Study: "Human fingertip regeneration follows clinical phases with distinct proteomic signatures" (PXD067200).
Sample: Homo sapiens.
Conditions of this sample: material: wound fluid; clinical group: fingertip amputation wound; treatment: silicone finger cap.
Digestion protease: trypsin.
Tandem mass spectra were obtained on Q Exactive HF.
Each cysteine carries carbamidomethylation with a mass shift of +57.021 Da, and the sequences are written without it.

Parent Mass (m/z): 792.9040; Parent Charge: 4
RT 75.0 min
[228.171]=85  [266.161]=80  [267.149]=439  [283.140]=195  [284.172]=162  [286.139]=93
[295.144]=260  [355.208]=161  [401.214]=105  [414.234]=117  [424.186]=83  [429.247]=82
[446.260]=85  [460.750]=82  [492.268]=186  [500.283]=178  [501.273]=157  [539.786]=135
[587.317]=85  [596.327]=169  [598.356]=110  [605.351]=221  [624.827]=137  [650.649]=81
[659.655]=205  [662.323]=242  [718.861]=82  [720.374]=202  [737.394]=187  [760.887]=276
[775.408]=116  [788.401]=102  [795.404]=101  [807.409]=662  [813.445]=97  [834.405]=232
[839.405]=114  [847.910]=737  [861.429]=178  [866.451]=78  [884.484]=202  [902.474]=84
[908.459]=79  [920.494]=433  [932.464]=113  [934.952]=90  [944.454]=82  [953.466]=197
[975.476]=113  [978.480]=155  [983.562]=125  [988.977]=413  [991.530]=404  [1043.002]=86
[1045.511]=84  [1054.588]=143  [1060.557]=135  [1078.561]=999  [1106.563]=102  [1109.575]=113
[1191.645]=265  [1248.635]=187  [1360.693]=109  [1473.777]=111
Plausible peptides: unknown
Measured neutral mass: 3167.587 Da